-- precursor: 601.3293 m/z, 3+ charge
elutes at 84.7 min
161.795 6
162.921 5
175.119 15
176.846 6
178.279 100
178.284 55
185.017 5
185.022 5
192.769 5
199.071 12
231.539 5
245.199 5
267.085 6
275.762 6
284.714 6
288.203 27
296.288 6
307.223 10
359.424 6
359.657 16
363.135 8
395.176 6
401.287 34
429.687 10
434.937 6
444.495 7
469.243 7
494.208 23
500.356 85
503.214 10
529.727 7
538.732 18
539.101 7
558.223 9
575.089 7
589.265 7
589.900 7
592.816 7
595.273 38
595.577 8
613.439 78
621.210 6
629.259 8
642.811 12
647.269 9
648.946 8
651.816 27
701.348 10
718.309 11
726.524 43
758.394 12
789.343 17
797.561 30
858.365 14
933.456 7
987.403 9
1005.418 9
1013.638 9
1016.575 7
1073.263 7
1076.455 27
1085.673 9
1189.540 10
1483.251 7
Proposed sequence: EAVEM[Oxidation]AAASEALIVLLR 0.50; alternatively EAVEM[Oxidation]AAASEAIIVLLR 0.50
Neutral mass: 1800.966 Da
Fragment ions (top candidate): 175.12 y1 | 288.20 y2 | 307.22 y5(2+) | 401.29 y3 | 500.36 y4 | 558.22 b5-18 | 613.44 y5 | 629.26 b6-18 | 647.27 b6 | 718.31 b7 | 726.52 y6 | 789.34 b8 | 797.56 y7 | 858.37 b9-18 | 987.40 b10-18 | 1005.42 b10 | 1013.64 y9 | 1076.46 b11 | 1189.54 b12

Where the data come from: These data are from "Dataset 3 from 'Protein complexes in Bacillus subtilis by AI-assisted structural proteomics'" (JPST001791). Sample: Bacillus subtilis subsp. subtilis str. 168. Enzymatic digestion was performed using trypsin. Instrument = Orbitrap Fusion Lumos.